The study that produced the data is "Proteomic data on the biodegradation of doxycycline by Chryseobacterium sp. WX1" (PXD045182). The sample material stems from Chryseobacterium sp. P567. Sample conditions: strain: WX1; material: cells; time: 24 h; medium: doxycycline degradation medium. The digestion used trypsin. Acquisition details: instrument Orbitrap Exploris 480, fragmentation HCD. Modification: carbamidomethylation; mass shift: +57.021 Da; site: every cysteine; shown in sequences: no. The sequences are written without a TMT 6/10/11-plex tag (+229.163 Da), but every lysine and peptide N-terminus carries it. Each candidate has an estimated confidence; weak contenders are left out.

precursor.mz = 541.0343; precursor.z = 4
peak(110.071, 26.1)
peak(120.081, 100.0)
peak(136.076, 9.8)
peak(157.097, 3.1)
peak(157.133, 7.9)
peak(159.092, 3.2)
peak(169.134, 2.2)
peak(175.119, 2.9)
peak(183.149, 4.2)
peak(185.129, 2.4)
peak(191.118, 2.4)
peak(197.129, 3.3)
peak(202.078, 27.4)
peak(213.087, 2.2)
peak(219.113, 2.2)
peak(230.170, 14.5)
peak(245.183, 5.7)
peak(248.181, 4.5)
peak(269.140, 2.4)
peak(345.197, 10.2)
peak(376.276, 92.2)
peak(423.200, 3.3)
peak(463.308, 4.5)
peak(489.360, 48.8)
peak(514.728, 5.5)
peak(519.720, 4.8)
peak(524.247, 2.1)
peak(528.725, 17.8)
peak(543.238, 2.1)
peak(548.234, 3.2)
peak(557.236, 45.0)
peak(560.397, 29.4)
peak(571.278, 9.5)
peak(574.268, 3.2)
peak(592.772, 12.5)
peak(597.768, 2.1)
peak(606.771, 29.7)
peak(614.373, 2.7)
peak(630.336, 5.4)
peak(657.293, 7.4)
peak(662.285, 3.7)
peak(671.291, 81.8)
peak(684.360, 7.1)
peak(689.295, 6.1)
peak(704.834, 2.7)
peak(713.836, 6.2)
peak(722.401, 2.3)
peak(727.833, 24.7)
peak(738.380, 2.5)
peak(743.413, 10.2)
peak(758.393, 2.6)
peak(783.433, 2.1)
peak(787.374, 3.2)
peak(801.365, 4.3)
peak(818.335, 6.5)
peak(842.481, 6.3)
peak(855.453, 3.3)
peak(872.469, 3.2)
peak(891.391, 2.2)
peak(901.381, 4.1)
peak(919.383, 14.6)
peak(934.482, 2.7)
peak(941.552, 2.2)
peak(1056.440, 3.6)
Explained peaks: 110.071 imm H, 120.081 imm F, 157.097 int GV, 157.133 int AL-28, 185.129 int AL, 191.118 int FA-28, 219.113 int FA, 230.170 tag ion, 245.183 y2^2, 345.197 b1, 376.276 y1, 423.200 int HGVE, 489.360 y2, 519.720 b7-18^2, 528.725 b7^2, 548.234 b8-18^2, 557.236 b8^2, 560.397 y3, 574.268 b3, 597.768 b9-18^2, 606.771 b9^2, 662.285 b10-18^2, 671.291 b10^2, 689.295 b4, 727.833 b11^2, 801.365 b12^2, 818.335 b5, 891.391 a6, 901.381 b6-18, 919.383 b6, 1056.440 b7
Match: N[Deamidated]NDDETHGVELFALK, probability 98%
PTMs: deamidation on N1 | Formula: C89[13C]8H151N21[15N]2O32 | Monoisotopic mass: 2160.1105 Da | Precursor mass error: -1.1 ppm | Intensity explained: 78% | Bond coverage: 13 of 14 | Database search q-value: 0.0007 | From protein: Uncharacterized protein (EU348_19720, A0A411DSD9) | Measured neutral mass: 2160.108 Da